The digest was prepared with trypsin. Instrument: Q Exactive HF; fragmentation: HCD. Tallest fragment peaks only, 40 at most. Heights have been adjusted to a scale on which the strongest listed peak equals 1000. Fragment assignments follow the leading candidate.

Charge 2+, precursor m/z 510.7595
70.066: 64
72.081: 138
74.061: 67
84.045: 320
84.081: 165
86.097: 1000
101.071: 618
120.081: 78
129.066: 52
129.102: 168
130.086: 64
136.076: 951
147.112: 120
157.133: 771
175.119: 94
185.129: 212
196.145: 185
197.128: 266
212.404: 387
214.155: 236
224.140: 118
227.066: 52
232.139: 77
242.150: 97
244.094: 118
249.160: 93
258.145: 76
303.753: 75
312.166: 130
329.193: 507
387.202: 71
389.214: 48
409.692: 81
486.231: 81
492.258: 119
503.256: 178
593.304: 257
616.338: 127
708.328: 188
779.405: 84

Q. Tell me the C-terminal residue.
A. R = arginine.

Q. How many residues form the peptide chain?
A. The peptide has 9 residues.

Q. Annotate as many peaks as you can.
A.
ion	m/z
Imm-P	70.07
Imm-T	74.06
Imm-Q-NH3	84.05
Imm-L/I	86.10
Imm-Q	101.07
Imm-Y	136.08
a2	157.13
y1	175.12
b2	185.13
y2	232.14
int QD	244.09
y3-NH3	312.17
y3	329.19
y7-H2O++	409.69
y4	492.26
y5	593.30
y6	708.33

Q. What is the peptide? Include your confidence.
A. ALQDTYPGR 0.99
Likely interfering peptide: QLYLNNQK/2 at m/z 510.78, with y1 147.11, b2 242.15, y3 389.21, y4 503.26, y5 616.34, y6 779.41